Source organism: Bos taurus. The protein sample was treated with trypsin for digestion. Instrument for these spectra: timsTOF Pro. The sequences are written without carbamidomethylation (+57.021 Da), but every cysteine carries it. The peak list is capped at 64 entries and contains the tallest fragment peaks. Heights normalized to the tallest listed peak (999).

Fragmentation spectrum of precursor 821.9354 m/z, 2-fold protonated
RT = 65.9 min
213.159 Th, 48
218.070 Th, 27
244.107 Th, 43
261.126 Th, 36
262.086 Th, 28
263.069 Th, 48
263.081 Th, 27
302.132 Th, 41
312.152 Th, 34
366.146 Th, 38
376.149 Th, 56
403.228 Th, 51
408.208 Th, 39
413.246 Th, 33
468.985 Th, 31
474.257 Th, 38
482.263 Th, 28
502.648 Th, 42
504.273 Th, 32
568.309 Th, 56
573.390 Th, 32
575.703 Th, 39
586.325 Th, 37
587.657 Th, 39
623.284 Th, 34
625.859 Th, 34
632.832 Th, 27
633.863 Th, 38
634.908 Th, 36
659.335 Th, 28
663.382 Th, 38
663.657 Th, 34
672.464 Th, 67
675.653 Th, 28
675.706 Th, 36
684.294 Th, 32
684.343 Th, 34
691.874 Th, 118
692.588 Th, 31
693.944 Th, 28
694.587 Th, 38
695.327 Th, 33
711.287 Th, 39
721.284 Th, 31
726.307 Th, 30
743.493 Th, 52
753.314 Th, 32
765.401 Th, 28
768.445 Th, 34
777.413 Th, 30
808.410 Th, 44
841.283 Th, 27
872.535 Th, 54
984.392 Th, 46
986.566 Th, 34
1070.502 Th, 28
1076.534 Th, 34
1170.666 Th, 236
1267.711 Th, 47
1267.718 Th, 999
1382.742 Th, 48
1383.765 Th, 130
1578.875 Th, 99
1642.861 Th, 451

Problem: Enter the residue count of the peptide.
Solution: 15 residues in total.

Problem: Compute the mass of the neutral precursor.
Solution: 1641.856 Da, i.e. (m/z − 1.00728) × 2.

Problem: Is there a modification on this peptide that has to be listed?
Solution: Yes. To report: oxidation on M2.

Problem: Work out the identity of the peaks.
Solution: y12 (1267.718), precursor (1642.861), y11 (1170.666), y13++ (691.874), y6 (672.464), b3 (376.149), y8 (872.535), y7 (743.493), internal-VL (213.159), internal-M[+15.9949]D (263.069), y13 (1382.742), b2 (261.126), y9 (986.566), b3-CH4SO (312.152), y12-NH3++ (625.859), b7-H2O (753.314), y5 (573.390), b10 (1070.502), y14++ (765.401)

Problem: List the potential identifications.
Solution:
- LM[+15.9949]DPPSNEAVLLSIK (prob. 99%)

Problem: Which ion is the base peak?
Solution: m/z 1267.718 corresponds to y12, i.e. the last 12 residues (PPSNEAVLLSIK), charge 1+.

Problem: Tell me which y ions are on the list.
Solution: y5, y6, y7, y8, y9, y11, y12, y13 and y14.

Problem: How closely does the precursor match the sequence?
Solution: By calculation the m/z is 821.9397, which means an error of -5.2 ppm.